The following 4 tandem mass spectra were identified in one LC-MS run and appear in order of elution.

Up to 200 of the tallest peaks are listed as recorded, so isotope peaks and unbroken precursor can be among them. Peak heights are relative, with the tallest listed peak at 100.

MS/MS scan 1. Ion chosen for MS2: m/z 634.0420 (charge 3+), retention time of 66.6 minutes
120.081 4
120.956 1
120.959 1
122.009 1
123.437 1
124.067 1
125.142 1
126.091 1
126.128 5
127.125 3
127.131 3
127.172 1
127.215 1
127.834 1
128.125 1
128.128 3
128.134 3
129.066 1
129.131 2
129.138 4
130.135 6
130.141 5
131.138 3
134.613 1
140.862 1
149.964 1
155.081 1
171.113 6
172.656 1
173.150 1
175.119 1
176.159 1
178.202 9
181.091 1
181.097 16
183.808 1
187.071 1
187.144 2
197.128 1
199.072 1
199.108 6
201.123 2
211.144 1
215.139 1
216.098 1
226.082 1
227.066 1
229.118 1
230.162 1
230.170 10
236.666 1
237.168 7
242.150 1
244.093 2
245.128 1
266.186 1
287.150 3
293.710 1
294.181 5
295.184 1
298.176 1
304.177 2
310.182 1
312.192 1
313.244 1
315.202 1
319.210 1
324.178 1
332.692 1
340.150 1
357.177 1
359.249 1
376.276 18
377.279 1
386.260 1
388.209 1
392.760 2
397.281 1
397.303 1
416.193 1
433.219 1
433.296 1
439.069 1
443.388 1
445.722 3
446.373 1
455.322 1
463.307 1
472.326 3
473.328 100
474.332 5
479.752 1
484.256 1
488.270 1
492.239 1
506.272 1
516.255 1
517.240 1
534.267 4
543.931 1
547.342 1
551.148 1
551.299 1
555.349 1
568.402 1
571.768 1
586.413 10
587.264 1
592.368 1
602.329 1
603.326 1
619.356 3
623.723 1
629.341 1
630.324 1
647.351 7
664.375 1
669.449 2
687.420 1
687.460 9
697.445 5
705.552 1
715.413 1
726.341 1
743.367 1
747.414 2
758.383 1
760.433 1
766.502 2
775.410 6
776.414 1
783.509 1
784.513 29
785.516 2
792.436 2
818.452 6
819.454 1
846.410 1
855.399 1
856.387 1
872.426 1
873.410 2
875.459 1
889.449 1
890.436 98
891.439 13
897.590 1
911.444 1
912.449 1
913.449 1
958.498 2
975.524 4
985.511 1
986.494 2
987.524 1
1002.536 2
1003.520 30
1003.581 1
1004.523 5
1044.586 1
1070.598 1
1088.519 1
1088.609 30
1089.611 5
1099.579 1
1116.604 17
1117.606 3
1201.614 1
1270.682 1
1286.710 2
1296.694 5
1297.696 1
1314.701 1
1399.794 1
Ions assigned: {"120.081": "imm. F", "126.128": "tag reporter", "127.125": "tag reporter", "127.131": "tag reporter", "128.125": "tag reporter", "128.128": "tag reporter", "128.134": "tag reporter", "129.131": "tag reporter", "129.138": "tag reporter", "130.135": "tag reporter", "130.141": "tag reporter", "131.138": "tag reporter", "171.113": "internal-PT-CO", "181.097": "internal-PT-H2O", "187.144": "internal-TL-CO", "197.128": "internal-TL-H2O", "199.108": "internal-PT", "201.123": "internal-DL-CO", "211.144": "internal-LP", "215.139": "internal-TL", "216.098": "internal-QD-CO", "229.118": "internal-DL", "230.170": "cleaved tag", "237.168": "y2++", "242.150": "internal-LQ", "244.093": "internal-QD", "287.150": "b2-NH3+", "293.710": "y3++", "294.181": "internal-LPT-H2O", "295.184": "internal-LPT-H2O iso1", "304.177": "b2+", "312.192": "internal-LPT", "324.178": "b5++", "357.177": "internal-LQD", "359.249": "y1-NH3+", "376.276": "y1+", "377.279": "y1+ iso1", "388.209": "b6++", "392.760": "y5++", "416.193": "b3-NH3+", "433.219": "b3+", "445.722": "b7++", "473.328": "y2+", "474.332": "y2+ iso1", "506.272": "a4+", "516.255": "b4-H2O+", "517.240": "b4-NH3+", "534.267": "b4+", "568.402": "y3-H2O+", "586.413": "y3+", "619.356": "a5+", "629.341": "b5-H2O+", "630.324": "b5-NH3+", "647.351": "b5+", "669.449": "y4-H2O+", "687.460": "y4+", "747.414": "a6+", "758.383": "b6-NH3+", "766.502": "y5-H2O+", "775.410": "b6+", "776.414": "b6+ iso1", "784.513": "y5+", "785.516": "y5+ iso1", "872.426": "b7-H2O+", "873.410": "b7-NH3+", "890.436": "b7+", "891.439": "b7+ iso1", "897.590": "y6+", "975.524": "a8+", "985.511": "b8-H2O+", "986.494": "b8-NH3+", "1003.520": "b8+", "1004.523": "b8+ iso1", "1088.609": "a9+", "1089.611": "a9+ iso1", "1099.579": "b9-NH3+", "1116.604": "b9+", "1117.606": "b9+ iso1", "1286.710": "a11+", "1296.694": "b11-H2O+", "1297.696": "b11-H2O+ iso1", "1314.701": "b11+"}
ID: FRETLQDLLPTLPK[TMT6plex]
Conf.: near certain, 99%

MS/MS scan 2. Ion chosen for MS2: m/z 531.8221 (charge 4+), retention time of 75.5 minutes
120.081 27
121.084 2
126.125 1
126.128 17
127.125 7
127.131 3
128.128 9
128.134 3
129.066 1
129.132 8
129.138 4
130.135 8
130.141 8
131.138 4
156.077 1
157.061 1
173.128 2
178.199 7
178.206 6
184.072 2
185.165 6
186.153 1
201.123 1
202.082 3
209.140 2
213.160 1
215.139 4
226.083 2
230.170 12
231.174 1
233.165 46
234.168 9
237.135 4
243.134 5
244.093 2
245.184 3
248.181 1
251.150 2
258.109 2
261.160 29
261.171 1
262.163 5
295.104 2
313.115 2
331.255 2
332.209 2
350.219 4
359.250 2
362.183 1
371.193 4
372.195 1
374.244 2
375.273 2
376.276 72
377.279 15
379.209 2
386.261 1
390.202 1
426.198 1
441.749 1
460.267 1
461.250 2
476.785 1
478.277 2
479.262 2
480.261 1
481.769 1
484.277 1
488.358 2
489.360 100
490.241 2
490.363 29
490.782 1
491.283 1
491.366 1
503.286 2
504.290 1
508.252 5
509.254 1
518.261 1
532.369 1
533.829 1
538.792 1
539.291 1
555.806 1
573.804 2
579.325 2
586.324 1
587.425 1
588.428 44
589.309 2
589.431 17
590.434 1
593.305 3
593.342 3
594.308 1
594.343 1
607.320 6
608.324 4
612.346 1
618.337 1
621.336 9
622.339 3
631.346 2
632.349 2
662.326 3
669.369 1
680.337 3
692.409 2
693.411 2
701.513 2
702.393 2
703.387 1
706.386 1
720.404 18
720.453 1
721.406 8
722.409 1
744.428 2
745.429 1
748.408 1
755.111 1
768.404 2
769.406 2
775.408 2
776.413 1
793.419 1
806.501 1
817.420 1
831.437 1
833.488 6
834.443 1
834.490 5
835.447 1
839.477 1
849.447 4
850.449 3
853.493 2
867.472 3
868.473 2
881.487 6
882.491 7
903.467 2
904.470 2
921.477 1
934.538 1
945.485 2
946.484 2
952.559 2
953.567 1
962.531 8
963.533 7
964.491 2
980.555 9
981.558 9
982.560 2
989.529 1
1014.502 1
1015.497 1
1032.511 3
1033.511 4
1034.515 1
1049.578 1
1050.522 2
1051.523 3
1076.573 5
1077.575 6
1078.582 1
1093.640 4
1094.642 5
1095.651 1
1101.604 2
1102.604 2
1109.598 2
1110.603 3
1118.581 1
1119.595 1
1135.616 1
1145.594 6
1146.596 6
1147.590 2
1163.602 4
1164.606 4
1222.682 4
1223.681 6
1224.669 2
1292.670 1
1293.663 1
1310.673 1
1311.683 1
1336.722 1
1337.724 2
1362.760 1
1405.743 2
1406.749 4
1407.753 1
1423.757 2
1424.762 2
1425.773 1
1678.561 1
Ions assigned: {"120.081": "imm. F", "121.084": "imm. F iso1", "126.125": "tag reporter", "126.128": "tag reporter", "127.125": "tag reporter", "127.131": "tag reporter", "128.128": "tag reporter", "128.134": "tag reporter", "129.132": "tag reporter", "129.138": "tag reporter", "130.135": "tag reporter", "130.141": "tag reporter", "131.138": "tag reporter", "173.128": "internal-SL-CO", "184.072": "internal-NS-H2O", "185.165": "internal-VL-CO", "201.123": "internal-SL", "202.082": "internal-NS", "209.140": "internal-HV-CO", "213.160": "internal-VL", "215.139": "internal-LE-CO", "226.083": "internal-EN-H2O", "230.170": "cleaved tag", "231.174": "cleaved tag iso1", "233.165": "a2+", "234.168": "a2+ iso1", "237.135": "internal-HV", "243.134": "internal-LE", "244.093": "internal-EN", "245.184": "y2++", "251.150": "internal-IH", "258.109": "internal-EQ", "261.160": "b2+", "262.163": "b2+ iso1", "350.219": "internal-IHV", "359.250": "y1-NH3+", "371.193": "internal-LEQ", "372.195": "internal-LEQ iso1", "374.244": "b3+", "376.276": "y1+", "377.279": "y1+ iso1", "379.209": "internal-QIH", "386.261": "y5-NH3++", "390.202": "internal-FLE", "478.277": "internal-QIHV", "479.262": "internal-HVLE", "480.261": "internal-HVLE iso1", "484.277": "internal-LEQI", "489.360": "y2+", "490.363": "y2+ iso1", "490.782": "b8++", "491.366": "y2+ iso2", "503.286": "b4+", "504.290": "b4+ iso1", "508.252": "internal-EQIH", "509.254": "internal-EQIH iso1", "518.261": "internal-FLEQ", "588.428": "y3+", "589.431": "y3+ iso1", "590.434": "y3+ iso2", "631.346": "b5+", "632.349": "b5+ iso1", "701.513": "y4+", "744.428": "b6+", "745.429": "b6+ iso1", "853.493": "a7+", "881.487": "b7+", "882.491": "b7+ iso1", "952.559": "a8+", "953.567": "a8+ iso1", "980.555": "b8+", "981.558": "b8+ iso1", "982.560": "b8+ iso2", "1093.640": "b9+", "1094.642": "b9+ iso1", "1095.651": "b9+ iso2", "1222.682": "b10+", "1336.722": "b11+", "1337.724": "b11+ iso1", "1405.743": "b12-H2O+", "1406.749": "b12-H2O+ iso1", "1407.753": "b12-H2O+ iso2", "1423.757": "b12+", "1424.762": "b12+ iso1", "1425.773": "b12+ iso2"}
ID: LFLEQIHVLENSLVLK[TMT6plex]
Conf.: near certain, 99%

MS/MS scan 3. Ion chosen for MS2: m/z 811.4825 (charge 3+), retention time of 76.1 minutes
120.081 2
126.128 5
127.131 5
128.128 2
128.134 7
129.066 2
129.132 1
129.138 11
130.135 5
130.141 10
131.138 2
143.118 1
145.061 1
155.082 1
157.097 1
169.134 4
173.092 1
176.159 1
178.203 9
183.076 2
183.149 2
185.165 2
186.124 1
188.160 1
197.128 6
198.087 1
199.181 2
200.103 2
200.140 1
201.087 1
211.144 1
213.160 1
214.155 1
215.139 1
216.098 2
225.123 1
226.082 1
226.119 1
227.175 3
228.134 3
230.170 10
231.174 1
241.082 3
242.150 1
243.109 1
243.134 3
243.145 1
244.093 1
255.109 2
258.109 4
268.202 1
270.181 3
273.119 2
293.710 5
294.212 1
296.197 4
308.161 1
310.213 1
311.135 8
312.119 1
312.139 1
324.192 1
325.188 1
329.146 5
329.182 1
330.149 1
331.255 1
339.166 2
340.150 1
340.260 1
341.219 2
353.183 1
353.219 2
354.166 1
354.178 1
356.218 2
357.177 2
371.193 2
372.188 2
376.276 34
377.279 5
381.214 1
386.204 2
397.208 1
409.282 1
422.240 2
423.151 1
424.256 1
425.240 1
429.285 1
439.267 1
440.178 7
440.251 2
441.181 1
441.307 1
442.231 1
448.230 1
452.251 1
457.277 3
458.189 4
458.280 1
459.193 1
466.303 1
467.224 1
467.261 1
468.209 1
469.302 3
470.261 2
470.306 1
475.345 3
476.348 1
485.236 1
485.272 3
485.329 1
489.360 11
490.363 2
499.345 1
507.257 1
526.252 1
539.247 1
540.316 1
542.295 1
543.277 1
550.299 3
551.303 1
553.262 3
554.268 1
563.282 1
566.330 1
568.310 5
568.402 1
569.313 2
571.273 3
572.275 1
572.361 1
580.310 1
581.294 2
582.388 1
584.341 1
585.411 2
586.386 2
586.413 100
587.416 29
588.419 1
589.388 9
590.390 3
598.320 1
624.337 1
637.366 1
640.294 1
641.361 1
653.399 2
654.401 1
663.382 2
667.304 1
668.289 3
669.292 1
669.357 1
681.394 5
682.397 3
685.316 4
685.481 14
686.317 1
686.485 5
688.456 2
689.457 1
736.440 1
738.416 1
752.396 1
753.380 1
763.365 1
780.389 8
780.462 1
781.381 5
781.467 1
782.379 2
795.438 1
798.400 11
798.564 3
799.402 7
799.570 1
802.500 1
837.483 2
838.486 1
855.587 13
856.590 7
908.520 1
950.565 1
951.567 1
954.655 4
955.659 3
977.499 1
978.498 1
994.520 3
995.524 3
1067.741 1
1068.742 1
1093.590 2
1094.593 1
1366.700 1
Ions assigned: {"126.128": "tag reporter", "127.131": "tag reporter", "128.128": "tag reporter", "128.134": "tag reporter", "129.132": "tag reporter", "129.138": "tag reporter", "130.135": "tag reporter", "130.141": "tag reporter", "131.138": "tag reporter", "145.061": "internal-GS", "157.097": "internal-VG", "169.134": "internal-PV-CO", "173.092": "a2+", "183.076": "b2-H2O+", "183.149": "internal-LP-CO", "185.165": "internal-LV-CO", "197.128": "internal-PV", "198.087": "internal-SQ-H2O", "200.103": "internal-AQ", "200.140": "internal-LN-CO", "201.087": "b2+", "211.144": "internal-LP", "213.160": "internal-LV", "214.155": "internal-QL-CO", "215.139": "internal-EL-CO", "216.098": "internal-SQ", "225.123": "internal-EL-H2O", "228.134": "internal-LN", "230.170": "cleaved tag", "231.174": "cleaved tag iso1", "242.150": "internal-QL", "243.134": "internal-EL", "255.109": "internal-GSQ-H2O", "258.109": "internal-QE", "270.181": "internal-LVG", "273.119": "internal-GSQ", "293.710": "y3++", "294.212": "y3++ iso1", "296.197": "internal-PVV", "310.213": "internal-LPV", "311.135": "b3-H2O+", "312.119": "b3-NH3+", "312.139": "b3-H2O+ iso1", "325.188": "internal-NLP", "329.146": "b3+", "329.182": "internal-SQL", "330.149": "b3+ iso1", "339.166": "internal-ELN-H2O", "341.219": "internal-LNL", "353.183": "internal-QEL-H2O", "353.219": "internal-PVVG", "357.177": "internal-ELN", "371.193": "internal-QEL", "372.188": "internal-VGSQ", "376.276": "y1+", "377.279": "y1+ iso1", "386.204": "internal-GSQL", "409.282": "internal-LPVV", "424.256": "internal-NLPV", "440.178": "b4-H2O+", "440.251": "internal-PVVGS", "441.181": "b4-H2O+ iso1", "442.231": "internal-AQEL", "458.189": "b4+", "459.193": "b4+ iso1", "470.261": "internal-ELNL", "485.236": "internal-QELN", "489.360": "y2+", "490.363": "y2+ iso1", "543.277": "a5+", "553.262": "b5-H2O+", "554.268": "b5-H2O+ iso1", "568.310": "internal-PVVGSQ", "568.402": "y3-H2O+", "569.313": "internal-PVVGSQ iso1", "571.273": "b5+", "572.275": "b5+ iso1", "586.413": "y3+", "587.416": "y3+ iso1", "588.419": "y3+ iso2", "667.304": "b6-H2O+", "668.289": "b6-NH3+", "669.292": "b6-NH3+ iso1", "685.316": "b6+", "685.481": "y4+", "686.317": "b6+ iso1", "686.485": "y4+ iso1", "780.389": "b7-H2O+", "781.381": "b7-NH3+", "782.379": "b7-NH3+ iso1", "798.400": "b7+", "798.564": "y5+", "799.402": "b7+ iso1", "799.570": "y5+ iso1", "855.587": "y6+", "856.590": "y6+ iso1", "954.655": "y7+", "955.659": "y7+ iso1", "977.499": "b9-NH3+", "978.498": "b9-NH3+ iso1", "994.520": "b9+", "995.524": "b9+ iso1", "1067.741": "y8+", "1068.742": "y8+ iso1", "1093.590": "b10+", "1094.593": "b10+ iso1"}
ID: EAQELNLPVVGSQLVGLVPLK[TMT6plex]
Conf.: near certain, 99%

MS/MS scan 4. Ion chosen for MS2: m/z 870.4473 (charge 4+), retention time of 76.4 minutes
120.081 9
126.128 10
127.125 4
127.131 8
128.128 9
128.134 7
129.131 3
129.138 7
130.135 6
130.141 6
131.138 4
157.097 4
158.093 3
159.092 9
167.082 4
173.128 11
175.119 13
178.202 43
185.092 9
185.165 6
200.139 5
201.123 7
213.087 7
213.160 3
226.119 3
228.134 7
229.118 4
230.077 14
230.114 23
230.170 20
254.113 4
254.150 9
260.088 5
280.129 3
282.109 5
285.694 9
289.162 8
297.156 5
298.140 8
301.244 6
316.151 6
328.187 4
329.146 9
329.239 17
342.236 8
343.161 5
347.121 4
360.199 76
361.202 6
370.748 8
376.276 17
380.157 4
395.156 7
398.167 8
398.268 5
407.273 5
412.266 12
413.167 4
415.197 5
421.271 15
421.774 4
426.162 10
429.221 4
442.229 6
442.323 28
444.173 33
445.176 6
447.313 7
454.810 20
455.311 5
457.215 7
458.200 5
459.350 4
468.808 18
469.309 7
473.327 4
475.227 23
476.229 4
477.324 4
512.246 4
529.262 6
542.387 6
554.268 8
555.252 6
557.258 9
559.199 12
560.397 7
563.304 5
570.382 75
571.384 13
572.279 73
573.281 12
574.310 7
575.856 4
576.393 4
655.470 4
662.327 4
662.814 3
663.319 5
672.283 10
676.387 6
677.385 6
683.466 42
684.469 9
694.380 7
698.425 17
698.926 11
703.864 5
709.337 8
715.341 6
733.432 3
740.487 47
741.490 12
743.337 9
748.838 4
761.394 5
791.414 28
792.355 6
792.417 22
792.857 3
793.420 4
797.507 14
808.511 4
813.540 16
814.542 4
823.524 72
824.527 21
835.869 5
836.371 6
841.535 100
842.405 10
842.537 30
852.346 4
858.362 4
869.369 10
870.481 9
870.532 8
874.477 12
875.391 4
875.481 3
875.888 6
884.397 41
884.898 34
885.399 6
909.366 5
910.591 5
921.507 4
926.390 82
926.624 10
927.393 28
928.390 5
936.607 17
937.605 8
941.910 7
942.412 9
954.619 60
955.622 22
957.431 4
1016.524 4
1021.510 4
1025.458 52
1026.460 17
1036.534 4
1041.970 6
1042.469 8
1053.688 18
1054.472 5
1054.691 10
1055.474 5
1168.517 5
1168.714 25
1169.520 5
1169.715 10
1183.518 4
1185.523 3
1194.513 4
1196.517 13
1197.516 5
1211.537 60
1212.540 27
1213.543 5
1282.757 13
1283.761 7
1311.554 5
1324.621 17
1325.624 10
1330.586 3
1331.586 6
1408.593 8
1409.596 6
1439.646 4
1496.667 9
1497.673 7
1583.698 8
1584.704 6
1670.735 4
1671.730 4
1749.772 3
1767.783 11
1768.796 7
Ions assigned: {"126.128": "tag reporter", "127.125": "tag reporter", "127.131": "tag reporter", "128.128": "tag reporter", "128.134": "tag reporter", "129.131": "tag reporter", "129.138": "tag reporter", "130.135": "tag reporter", "130.141": "tag reporter", "131.138": "tag reporter", "157.097": "internal-VG", "158.093": "y1-NH3+", "159.092": "imm. W", "167.082": "internal-PS-H2O", "173.128": "internal-LS-CO", "175.119": "y1+", "185.092": "internal-PS", "185.165": "internal-LV-CO", "200.139": "internal-NL-CO", "201.123": "internal-LS", "213.087": "internal-DP", "213.160": "internal-LV", "228.134": "internal-NL", "229.118": "internal-ID", "230.077": "internal-DN", "230.170": "cleaved tag", "260.088": "internal-SGD", "298.140": "internal-SID-H2O", "301.244": "a1+", "316.151": "internal-SID", "328.187": "internal-LVD", "329.146": "internal-VDN", "329.239": "b1+", "343.161": "internal-DNL", "347.121": "internal-SSGD", "360.199": "y3+", "361.202": "y3+ iso1", "398.167": "internal-PN[Deamidated]GQ", "415.197": "internal-DIW", "442.229": "internal-LVDN", "442.323": "b2+", "444.173": "internal-PSSGD", "445.176": "internal-PSSGD iso1", "457.215": "y4-H2O+", "458.200": "y4-NH3+", "475.227": "y4+", "476.229": "y4+ iso1", "542.387": "a3+", "555.252": "y5-NH3+", "557.258": "internal-PSSGDI", "570.382": "b3+", "571.384": "b3+ iso1", "572.279": "y5+", "573.281": "y5+ iso1", "655.470": "a4+", "662.814": "y11++", "663.319": "y11++ iso1", "683.466": "b4+", "684.469": "b4+ iso1", "709.337": "y6+", "740.487": "b5+", "741.490": "b5+ iso1", "748.838": "y13++", "792.355": "y14++", "792.857": "y14++ iso1", "813.540": "a6+", "814.542": "a6+ iso1", "823.524": "b6-H2O+", "824.527": "b6-H2O+ iso1", "835.869": "y15++", "836.371": "y15++ iso1", "841.535": "b6+", "842.537": "b6+ iso1", "852.346": "y7-NH3+", "875.391": "y16-H2O++", "875.888": "y16-NH3++", "884.397": "y16++", "884.898": "y16++ iso1", "885.399": "y16++ iso2", "909.366": "y8-NH3+", "926.390": "y8+", "926.624": "a7+", "927.393": "y8+ iso1", "928.390": "y8+ iso2", "936.607": "b7-H2O+", "937.605": "b7-H2O+ iso1", "941.910": "y17++", "942.412": "y17++ iso1", "954.619": "b7+", "955.622": "b7+ iso1", "1025.458": "y9+", "1026.460": "y9+ iso1", "1041.970": "y19++", "1042.469": "y19++ iso1", "1053.688": "b8+", "1054.691": "b8+ iso1", "1168.714": "b9+", "1169.715": "b9+ iso1", "1194.513": "y10-NH3+", "1211.537": "y10+", "1212.540": "y10+ iso1", "1213.543": "y10+ iso2", "1282.757": "b10+", "1283.761": "b10+ iso1", "1324.621": "y11+", "1325.624": "y11+ iso1", "1439.646": "y12+", "1496.667": "y13+", "1497.673": "y13+ iso1", "1583.698": "y14+", "1584.704": "y14+ iso1", "1670.735": "y15+", "1671.730": "y15+ iso1", "1749.772": "y16-H2O+", "1767.783": "y16+", "1768.796": "y16+ iso1"}
ID: [TMT6plex]-VLQLGTLVDNLSIDPSSGDIWVGC[Carbamidomethyl]HPN[Deamidated]GQR at M+1
Conf.: very likely, 90%

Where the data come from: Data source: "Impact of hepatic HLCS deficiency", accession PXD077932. Sample species: Mus musculus. Conditions of this sample: run type: fraction series; material: liver; genotype: Hlcs floxed; time: 24 h fasted; tmt mix: eGFP-injected control and iCre-injected Hlcs liver knockout; fraction: 10. Proteolysis: trypsin. These are HCD spectra acquired on Orbitrap Fusion Lumos.